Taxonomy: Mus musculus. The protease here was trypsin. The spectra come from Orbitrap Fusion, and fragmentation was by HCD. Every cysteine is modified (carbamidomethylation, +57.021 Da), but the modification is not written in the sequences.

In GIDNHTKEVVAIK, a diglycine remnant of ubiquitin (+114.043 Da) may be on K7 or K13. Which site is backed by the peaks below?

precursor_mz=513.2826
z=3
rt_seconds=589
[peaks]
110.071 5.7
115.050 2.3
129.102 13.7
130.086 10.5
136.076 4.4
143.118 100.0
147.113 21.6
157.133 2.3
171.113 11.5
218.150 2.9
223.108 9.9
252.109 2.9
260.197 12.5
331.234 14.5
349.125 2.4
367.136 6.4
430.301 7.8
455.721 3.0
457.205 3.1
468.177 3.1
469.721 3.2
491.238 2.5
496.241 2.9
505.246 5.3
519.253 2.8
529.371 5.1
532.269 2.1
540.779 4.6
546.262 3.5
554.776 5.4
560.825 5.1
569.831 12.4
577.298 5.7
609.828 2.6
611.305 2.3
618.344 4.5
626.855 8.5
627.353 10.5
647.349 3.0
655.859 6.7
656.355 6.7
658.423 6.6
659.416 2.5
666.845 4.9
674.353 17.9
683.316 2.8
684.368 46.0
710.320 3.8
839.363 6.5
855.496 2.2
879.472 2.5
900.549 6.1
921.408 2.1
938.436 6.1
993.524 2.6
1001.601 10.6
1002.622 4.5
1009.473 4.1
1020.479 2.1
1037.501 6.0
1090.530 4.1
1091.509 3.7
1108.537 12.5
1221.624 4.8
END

The ions y1 at 147.113, y3 at 331.234 and b9 at 1108.537 fit K7 and not K13. K7 bears the modification, and the peptide is GIDNHTK[+114.0429]EVVAIK.

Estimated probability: 0.99
What each peak is:
y1: 147.113
y2: 260.197
y3: 331.234
y4: 430.301
y5: 529.371
y7: 900.549
y8: 1001.601
y9++: 569.831
y10++: 626.855
y11++: 684.368
b2: 171.113
b8: 1009.473
b9: 1108.537
b9++: 554.776
y1-H2O: 129.102
y1-NH3: 130.086
y9-H2O++: 560.825
y10-NH3++: 618.344
b9-H2O: 1090.530
b9-NH3: 1091.509
b9-NH3++: 546.262
a2: 143.118
int. NH: 252.109
int. DNH: 367.136
immonium H: 110.071
y10++ M+1: 627.353